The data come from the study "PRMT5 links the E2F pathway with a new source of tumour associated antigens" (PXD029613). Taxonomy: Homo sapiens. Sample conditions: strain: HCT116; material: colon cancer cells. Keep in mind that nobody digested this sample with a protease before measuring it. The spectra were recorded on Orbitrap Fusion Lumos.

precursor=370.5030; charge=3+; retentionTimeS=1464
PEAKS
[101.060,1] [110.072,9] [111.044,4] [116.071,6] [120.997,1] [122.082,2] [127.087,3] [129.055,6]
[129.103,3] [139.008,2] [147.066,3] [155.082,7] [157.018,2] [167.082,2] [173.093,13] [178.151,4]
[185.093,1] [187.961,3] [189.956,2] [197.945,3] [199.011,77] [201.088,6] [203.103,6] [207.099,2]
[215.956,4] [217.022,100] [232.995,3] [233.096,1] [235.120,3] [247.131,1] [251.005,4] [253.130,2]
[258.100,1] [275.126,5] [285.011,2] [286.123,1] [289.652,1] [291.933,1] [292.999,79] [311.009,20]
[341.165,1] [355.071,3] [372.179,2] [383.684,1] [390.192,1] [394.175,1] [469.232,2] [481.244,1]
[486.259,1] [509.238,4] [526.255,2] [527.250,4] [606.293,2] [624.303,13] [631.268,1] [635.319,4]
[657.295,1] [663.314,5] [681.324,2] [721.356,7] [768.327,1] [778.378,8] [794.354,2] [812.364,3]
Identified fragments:
| m/z | ion |
|---|---|
| 110.072 | Imm-H |
| 116.071 | y1 |
| 173.093 | a2 |
| 201.088 | b2 |
| 235.120 | y2-H2O |
| 253.130 | y2 |
| 372.179 | y3-H2O |
| 390.192 | y3 |
| 509.238 | y4-H2O |
| 527.250 | y4 |
| 624.303 | y5 |
| 721.356 | y6 |
| 778.378 | y7 |
First choice: AEMGPPHHHP
Confidence in the match: strong
Runners-up: none
Modifications: none; Error: -0.1 ppm; Share of listed intensity explained: 17%; Bond coverage: 8 of 9; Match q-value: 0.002; Protein's organism: Homo sapiens